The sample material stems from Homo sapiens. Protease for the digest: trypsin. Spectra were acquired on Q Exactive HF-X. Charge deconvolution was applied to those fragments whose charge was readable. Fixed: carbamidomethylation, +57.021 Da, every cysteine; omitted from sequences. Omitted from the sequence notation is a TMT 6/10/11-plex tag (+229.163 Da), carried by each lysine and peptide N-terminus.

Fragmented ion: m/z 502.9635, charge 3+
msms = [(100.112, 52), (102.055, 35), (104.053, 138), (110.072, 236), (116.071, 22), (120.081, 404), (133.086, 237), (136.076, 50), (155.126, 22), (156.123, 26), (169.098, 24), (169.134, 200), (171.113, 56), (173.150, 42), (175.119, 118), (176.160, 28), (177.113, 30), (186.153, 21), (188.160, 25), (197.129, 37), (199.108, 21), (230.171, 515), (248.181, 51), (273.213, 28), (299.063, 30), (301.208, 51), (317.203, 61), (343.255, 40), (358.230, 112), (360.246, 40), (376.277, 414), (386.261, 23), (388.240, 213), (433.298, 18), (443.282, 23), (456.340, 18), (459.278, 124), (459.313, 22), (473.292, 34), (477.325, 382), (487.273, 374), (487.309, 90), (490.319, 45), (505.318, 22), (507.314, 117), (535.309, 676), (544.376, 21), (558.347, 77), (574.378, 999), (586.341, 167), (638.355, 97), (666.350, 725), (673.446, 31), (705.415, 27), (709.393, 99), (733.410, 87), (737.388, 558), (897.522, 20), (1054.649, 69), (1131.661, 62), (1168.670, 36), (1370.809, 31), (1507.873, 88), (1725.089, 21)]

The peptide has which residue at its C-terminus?
Residue: lysine (K).

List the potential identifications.
SAFMAPVPTK (prob. 0.99)

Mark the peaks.
376.277 is y1 | 477.325 is y2 | 574.378 is y3 | 673.446 is y4 | 317.203 is b1 | 388.240 is b2 | 535.309 is b3 | 666.350 is b4 | 737.388 is b5 | 459.313 is y2-H2O | 360.246 is a2 | 507.314 is a3 | 638.355 is a4 | 709.393 is a5 | 169.098 is int AP | 169.134 is int PV-CO | 171.113 is int PT-CO | 197.129 is int PV | 199.108 is int PT | 104.053 is immonium M | 120.081 is immonium F | 230.171 is cleaved tag

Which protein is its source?
Retinoic acid-induced protein 1 (RAI1, Q7Z5J4), residues 1226 to 1235.

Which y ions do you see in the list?
y1, y2, y3 and y4.

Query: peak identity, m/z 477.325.
The m/z 477.325 peak is y2, meaning the last 2 residues (TK), charge 1+.